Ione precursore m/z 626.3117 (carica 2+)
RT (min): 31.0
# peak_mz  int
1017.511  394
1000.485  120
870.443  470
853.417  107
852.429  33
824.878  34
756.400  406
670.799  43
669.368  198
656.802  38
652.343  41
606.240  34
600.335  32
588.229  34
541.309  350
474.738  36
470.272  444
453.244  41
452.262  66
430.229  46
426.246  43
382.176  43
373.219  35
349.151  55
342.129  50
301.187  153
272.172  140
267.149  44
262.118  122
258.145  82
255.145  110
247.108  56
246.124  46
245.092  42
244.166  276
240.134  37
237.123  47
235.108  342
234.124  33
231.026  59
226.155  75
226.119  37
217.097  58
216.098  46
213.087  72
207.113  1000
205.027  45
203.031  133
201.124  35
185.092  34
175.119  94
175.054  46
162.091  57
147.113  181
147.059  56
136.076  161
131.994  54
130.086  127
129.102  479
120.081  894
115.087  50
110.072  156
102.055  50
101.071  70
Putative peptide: SFFNSQAPTPR (confident, 99%)
Modifications: none | Calculated monoisotopic mass: 1250.6044 Da | Mass error: +3.6 ppm | Explained intensity: 65% | Bond coverage: 9 of 10 | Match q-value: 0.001 | Precursor neutral mass: 1250.609 Da | Termini: one end was not made by the enzyme
What each peak is: [(207.113, "a2"), (120.081, "imm. F"), (870.443, "y8"), (470.272, "y4"), (756.400, "y7"), (1017.511, "y9"), (541.309, "y5"), (235.108, "b2"), (669.368, "y6"), (272.172, "y2"), (262.118, "internal FN"), (1000.485, "y9-NH3"), (255.145, "y2-NH3"), (853.417, "y8-NH3"), (175.119, "y1"), (101.071, "imm. Q"), (452.262, "y4-H2O"), (217.097, "b2-H2O"), (349.151, "internal FNS"), (216.098, "internal SQ"), (382.176, "b3"), (652.343, "y6-NH3"), (453.244, "y4-NH3"), (373.219, "y3"), (852.429, "y8-H2O"), (234.124, "internal FN-CO")]

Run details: The proteins were cleaved with trypsin. Instrument for these spectra: Q Exactive HF-X.